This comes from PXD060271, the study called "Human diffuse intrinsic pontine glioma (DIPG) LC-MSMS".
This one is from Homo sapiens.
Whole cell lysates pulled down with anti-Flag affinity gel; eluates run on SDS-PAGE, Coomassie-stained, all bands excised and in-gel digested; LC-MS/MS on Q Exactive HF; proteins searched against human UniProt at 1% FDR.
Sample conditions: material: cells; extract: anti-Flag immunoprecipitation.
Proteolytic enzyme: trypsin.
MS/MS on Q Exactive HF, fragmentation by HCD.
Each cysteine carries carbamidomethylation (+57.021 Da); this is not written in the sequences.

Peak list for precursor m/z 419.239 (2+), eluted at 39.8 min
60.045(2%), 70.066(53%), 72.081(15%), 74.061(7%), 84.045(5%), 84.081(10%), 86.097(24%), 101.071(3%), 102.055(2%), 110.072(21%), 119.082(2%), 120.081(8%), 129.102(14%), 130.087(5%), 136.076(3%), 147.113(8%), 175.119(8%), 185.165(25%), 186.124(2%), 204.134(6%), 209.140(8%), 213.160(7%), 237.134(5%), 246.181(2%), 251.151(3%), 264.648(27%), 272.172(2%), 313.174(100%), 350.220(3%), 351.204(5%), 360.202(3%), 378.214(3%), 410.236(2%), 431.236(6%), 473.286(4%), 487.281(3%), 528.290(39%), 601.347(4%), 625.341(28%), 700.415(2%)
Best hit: HVLHFGK, very likely, 95%
Share of listed intensity explained: 31%
Bonds covered: 6 of 6
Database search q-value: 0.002
Protein match: Mini-chromosome maintenance complex-binding protein (MCMBP, Q9BTE3)
Neutral mass: 836.463 Da
Peptide ends: one end was not made by the enzyme
Order not fixed by the main ion series: none
Matched peaks:
mz,ion
72.081,imm. V
84.081,imm. K-NH3
86.097,imm. L/I
110.072,imm. H
120.081,imm. F
129.102,y1-H2O
130.087,y1-NH3
147.113,y1
186.124,y2-H2O
204.134,y2
209.140,a2
237.134,b2
350.220,b3
351.204,y3
410.236,p-H2O++
487.281,b4
601.347,y5
700.415,y6